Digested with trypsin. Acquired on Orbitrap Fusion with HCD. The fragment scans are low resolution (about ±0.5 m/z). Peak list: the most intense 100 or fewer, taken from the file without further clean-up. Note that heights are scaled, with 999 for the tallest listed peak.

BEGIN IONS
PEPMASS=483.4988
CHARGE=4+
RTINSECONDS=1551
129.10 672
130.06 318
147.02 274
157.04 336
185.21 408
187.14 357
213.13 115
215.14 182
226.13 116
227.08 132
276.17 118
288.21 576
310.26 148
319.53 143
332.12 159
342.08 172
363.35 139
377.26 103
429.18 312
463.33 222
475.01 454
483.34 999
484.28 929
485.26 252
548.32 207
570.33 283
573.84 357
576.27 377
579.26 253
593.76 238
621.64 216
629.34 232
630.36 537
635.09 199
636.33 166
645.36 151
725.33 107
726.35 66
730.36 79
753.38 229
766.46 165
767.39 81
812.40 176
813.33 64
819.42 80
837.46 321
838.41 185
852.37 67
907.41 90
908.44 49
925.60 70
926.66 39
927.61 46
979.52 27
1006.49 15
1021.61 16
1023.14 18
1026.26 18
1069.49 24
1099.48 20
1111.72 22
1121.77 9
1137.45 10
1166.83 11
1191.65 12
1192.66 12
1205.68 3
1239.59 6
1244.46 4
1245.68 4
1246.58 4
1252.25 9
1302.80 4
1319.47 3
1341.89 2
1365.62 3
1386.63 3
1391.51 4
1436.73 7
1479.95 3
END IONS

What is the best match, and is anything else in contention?
RQGSFSEDVISHKGDLR
ID confidence: 0.99
Close rivals: none found

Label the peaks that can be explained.
288.21 (y2), 725.33 (y6), 363.35 (y6++), 812.40 (y7), 925.60 (y8), 463.33 (y8++), 570.33 (y10++), 635.09 (y11++), 342.08 (b3), 429.18 (b4), 215.14 (b4++), 576.27 (b5), 332.12 (b6++), 907.41 (b8), 1006.49 (b9), 157.04 (y1-H2O), 645.36 (b6-H2O), 129.10 (a1), 726.35 (y6 M+1), 813.33 (y7 M+1), 926.66 (y8 M+1)

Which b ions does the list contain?
b3, b4, b5, b6, b8 and b9.

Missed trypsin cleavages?
2 skipped, after R1 and K13.

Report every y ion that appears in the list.
y2, y6, y7, y8, y10 and y11.

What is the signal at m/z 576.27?
m/z 576.27: b5, the first 5 residues (RQGSF), charge 1+.